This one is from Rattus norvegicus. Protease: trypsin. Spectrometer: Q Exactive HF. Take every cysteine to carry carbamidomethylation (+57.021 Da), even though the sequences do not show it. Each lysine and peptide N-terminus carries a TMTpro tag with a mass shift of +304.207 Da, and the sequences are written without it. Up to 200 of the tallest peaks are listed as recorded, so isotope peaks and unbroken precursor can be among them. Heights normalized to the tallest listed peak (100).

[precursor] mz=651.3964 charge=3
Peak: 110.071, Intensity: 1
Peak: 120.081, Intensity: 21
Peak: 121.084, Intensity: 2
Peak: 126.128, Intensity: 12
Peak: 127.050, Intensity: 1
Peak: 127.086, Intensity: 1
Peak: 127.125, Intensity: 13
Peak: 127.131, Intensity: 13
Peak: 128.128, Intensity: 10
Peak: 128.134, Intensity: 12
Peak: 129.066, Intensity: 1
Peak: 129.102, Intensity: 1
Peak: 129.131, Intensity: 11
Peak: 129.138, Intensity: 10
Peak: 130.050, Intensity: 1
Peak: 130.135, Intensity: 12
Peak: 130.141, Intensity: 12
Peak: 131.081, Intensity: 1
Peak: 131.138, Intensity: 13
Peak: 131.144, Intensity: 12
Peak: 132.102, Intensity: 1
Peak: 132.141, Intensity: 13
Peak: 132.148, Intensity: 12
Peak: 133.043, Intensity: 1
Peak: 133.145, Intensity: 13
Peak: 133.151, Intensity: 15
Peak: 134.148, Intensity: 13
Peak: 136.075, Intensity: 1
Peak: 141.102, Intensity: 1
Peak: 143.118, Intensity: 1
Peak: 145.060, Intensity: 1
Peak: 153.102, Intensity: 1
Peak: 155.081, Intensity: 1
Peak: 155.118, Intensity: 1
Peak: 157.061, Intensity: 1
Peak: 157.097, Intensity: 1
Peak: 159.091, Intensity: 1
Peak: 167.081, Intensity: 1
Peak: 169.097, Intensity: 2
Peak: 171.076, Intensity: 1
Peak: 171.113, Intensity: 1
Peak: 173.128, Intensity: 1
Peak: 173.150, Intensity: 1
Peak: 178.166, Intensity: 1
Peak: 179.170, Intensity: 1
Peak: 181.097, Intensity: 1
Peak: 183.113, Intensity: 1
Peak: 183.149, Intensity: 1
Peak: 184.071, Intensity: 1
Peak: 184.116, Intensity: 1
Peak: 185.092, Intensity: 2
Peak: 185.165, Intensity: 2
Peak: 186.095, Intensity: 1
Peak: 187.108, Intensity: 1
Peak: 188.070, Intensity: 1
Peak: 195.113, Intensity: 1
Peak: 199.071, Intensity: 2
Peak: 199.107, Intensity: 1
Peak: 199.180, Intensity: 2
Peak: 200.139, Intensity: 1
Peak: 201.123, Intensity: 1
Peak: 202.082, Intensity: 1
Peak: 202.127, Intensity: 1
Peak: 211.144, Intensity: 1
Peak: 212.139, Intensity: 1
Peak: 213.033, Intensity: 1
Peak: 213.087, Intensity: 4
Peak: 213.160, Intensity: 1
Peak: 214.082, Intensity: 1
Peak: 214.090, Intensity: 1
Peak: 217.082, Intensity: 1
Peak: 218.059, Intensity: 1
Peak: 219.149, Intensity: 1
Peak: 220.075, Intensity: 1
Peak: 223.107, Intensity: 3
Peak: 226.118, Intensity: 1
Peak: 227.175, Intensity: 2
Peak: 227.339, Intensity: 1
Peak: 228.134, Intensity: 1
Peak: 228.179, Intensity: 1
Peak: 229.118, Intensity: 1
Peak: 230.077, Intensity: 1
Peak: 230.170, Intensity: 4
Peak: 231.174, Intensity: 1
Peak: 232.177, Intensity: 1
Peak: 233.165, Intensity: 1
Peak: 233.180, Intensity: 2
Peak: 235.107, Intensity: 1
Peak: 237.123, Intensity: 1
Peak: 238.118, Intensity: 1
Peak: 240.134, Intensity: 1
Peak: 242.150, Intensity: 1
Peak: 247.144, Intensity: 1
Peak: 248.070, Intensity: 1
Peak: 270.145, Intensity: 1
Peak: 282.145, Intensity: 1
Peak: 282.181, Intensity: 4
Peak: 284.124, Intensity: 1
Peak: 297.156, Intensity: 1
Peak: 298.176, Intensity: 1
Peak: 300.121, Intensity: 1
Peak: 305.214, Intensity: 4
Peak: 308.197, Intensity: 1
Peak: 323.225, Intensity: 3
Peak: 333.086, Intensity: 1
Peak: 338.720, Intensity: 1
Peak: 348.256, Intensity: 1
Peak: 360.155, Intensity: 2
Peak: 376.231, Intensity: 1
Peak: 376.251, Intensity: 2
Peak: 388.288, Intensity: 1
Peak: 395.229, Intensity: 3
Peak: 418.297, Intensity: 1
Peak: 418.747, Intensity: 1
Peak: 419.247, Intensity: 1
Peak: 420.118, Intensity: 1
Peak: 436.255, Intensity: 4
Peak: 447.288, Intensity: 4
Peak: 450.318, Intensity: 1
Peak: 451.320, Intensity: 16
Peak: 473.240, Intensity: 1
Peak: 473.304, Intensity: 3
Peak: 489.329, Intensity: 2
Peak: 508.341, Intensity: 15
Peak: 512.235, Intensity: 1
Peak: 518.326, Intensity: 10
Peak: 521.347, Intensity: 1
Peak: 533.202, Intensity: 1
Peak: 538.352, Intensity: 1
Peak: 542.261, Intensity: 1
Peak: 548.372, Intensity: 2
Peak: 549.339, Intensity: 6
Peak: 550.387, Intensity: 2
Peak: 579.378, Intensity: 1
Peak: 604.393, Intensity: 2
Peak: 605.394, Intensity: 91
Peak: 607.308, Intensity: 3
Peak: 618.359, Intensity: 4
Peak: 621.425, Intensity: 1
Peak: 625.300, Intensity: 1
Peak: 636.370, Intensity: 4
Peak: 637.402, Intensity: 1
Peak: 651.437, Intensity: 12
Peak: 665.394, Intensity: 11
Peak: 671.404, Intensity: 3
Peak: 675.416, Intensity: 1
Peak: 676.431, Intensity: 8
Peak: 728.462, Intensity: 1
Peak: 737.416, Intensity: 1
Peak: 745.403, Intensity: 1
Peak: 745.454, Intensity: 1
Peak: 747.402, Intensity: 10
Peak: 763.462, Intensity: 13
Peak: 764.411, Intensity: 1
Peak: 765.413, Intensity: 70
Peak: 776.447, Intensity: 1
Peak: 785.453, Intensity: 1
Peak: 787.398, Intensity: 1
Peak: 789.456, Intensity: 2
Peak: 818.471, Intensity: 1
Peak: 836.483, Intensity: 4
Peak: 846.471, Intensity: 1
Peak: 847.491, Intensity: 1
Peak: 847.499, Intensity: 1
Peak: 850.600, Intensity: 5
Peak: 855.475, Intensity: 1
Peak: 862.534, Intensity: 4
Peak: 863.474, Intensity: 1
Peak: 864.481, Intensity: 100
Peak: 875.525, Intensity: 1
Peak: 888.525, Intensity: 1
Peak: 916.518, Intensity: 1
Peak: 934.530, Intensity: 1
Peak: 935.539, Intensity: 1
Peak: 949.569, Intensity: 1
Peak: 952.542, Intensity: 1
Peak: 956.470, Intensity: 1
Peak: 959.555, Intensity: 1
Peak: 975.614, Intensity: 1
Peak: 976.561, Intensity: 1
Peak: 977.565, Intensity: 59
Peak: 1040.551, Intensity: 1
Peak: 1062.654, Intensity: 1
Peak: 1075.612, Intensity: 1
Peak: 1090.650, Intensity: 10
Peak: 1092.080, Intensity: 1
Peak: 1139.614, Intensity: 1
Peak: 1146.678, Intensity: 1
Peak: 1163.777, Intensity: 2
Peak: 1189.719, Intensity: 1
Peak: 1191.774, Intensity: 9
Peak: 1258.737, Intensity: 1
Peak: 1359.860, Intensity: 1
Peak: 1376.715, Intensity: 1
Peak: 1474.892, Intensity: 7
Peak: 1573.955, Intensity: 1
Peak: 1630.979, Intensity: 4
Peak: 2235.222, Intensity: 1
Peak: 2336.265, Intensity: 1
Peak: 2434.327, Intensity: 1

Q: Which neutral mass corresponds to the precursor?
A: 1951.167 Da, obtained as 3 × (m/z − 1.00728).

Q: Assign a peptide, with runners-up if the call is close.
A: MLSEVLLVSAPGK
Confidence in the match: 99%

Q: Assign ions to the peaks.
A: tag reporter (126.13); int(PG-CO) (127.09); tag reporter (127.13); tag reporter (127.13); tag reporter (128.13); tag reporter (128.13); tag reporter (129.13); tag reporter (129.14); tag reporter (130.14); tag reporter (130.14); tag reporter (131.14); tag reporter (131.14); tag reporter (132.14); tag reporter (132.15); tag reporter (133.15); tag reporter (133.15); tag reporter (134.15); int(AP-CO) (141.10); int(PG) (155.08); int(AP) (169.10); int(LS-CO) (173.13); int(LS-H2O) (183.11); int(LS-H2O)+i (184.12); int(VL-CO) (185.17); int(VS) (187.11); int(SE-H2O) (199.07); int(LL-CO) (199.18); int(LS) (201.12); int(LS)+i (202.13); int(VL) (213.16); int(SE) (217.08); int(APG) (226.12); int(LL) (227.18); int(LL)+i (228.18); int(EV) (229.12); intact tag (305.21); y4²⁺ (338.72); b1 (436.26); y1 (451.32); y2 (508.34); a2 (521.35); b2 (549.34); y3 (605.39); b3-H2O (618.36); b3 (636.37); y4 (676.43); a4 (737.42); y5-H2O (745.45); b4-H2O (747.40); y5 (763.46); b4 (765.41); a5 (836.48); b5-H2O (846.47); y6 (862.53); b5 (864.48); a6 (949.57); b6-H2O (959.56); y7 (975.61); b6 (977.57); a7 (1062.65); b7 (1090.65); b8 (1189.72); b9-H2O (1258.74)

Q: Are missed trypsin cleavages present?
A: There are none.

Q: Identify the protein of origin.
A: Mevalonate kinase (Mvk, P17256), residues 1 to 13.

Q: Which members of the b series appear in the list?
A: b1, b2, b3, b4, b5, b6, b7 and b8.